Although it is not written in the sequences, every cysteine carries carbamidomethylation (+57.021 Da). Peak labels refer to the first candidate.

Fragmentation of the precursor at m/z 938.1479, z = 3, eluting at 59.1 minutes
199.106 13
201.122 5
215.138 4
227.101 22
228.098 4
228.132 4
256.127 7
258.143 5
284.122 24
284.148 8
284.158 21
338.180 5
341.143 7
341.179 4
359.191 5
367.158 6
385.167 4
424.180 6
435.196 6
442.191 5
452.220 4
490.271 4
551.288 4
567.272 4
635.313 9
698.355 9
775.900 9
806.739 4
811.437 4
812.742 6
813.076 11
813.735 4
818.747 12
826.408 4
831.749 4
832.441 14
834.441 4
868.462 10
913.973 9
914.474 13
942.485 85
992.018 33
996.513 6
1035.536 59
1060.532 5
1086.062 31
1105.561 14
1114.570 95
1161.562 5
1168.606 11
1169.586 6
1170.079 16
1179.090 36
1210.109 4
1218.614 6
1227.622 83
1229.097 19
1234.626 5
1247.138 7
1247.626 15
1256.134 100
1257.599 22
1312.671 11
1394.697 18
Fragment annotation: y2+ +YR 338.180, y3+ +N 452.220, y4+ +V 551.288, y5+ +F 698.355, y6+ +L 811.437, y7+ +G 868.462, y8+ +Q 996.513, y10+ +TA 1168.606, y12+ +PE 1394.697, y13++ +R 775.900, y14++ +L 832.441, y15++ +Y 913.973, y16++ +G 942.485, y17++ +V 992.018, y18++ +S 1035.536, y19++ +T 1086.062, y20++ +G 1114.570, y21++ +E 1179.090, y22++ +P 1227.622, y23++ +G 1256.134, y24++ +I 1312.671, b4+ 359.191, y3-NH3+ 435.196, y20-H2O++ 1105.561, y21-H2O++ 1170.079, y22-H2O++ 1218.614, y23-H2O++ 1247.138, y23-NH3++ 1247.626, b3-H2O+ 284.158, b4-H2O+ 341.179, b6-H2O+ 567.272, b24-H2O++ 1229.097, int(PE-CO) 199.106, int(SI) 201.122, int(PE) 227.101, int(SIG) 258.143, int(GPE) 284.122, int(GPEG) 341.143, int(PEGT) 385.167, int(GYLR) 490.271, y15++ 13C 914.474
Best candidate: TSIGPEGTSVGYLRPETAQGLFVNYR (very high, 99%)
Modifications: none
Elemental formula: C125H194N34O40
Monoisotopic mass: 2811.4192 Da
Error: +1.0 ppm
Taxon: Phaeodactylum tricornutum

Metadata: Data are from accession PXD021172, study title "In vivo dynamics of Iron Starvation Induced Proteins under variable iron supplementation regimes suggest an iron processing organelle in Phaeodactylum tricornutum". The sample is from Phaeodactylum tricornutum. Conditions of this sample: material: cells. Digest: trypsin. The spectra were recorded on Q Exactive Plus.